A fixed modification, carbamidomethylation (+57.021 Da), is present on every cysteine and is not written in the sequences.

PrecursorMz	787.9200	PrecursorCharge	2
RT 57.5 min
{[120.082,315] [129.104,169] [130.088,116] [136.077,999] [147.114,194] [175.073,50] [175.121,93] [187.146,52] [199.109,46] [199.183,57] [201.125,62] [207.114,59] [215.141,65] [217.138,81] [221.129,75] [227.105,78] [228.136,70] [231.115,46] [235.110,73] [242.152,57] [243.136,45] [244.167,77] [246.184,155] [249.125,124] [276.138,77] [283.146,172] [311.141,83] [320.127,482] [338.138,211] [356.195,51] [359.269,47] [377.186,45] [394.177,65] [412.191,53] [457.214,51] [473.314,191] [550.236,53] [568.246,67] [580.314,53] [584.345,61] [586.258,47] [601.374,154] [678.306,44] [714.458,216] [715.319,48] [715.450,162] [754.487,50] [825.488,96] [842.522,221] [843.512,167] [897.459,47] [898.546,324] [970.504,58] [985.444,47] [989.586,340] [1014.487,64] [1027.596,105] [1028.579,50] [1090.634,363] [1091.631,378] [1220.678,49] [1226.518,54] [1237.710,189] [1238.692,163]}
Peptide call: SSYFTFQLQNIVK
Match probability: 99%
Modified residues: none; Mass error: +7.2 ppm; Share of listed intensity explained: 73%; Backbone bonds with an ion: 11 of 12; Protein match: Interleukin-13 receptor subunit alpha-2 (IL13RA2, Q14627); Protein's organism: Homo sapiens; Residues the ladder does not order: none
Matched peaks: y1 = 147.11, y2 = 246.18, y3 = 359.27, y4 = 473.31, y5 = 601.37, y6 = 714.46, y7 = 842.52, y8 = 989.59, y9 = 1090.63, y10 = 1237.71, b2 = 175.07, b3 = 338.14, b5 = 586.26, y1-H2O = 129.10, y1-NH3 = 130.09, y5-NH3 = 584.35, y7-NH3 = 825.49, y10-NH3 = 1220.68, b3-H2O = 320.13, b5-H2O = 568.25, b6-H2O = 715.32, internal FT-CO = 221.13, internal NI = 228.14, internal FT-H2O = 231.12, internal QL = 242.15, internal FT = 249.13, internal FQ = 276.14, internal YF-CO = 283.15, internal YF = 311.14, internal LQN = 356.20, internal TFQ = 377.19, internal YFT-H2O = 394.18, internal YFT = 412.19, imm(F) = 120.08, imm(Y) = 136.08, y9+i = 1091.63

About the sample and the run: The sample was obtained from Homo sapiens. Digestion enzyme: trypsin. Fragmentation technique: HCD.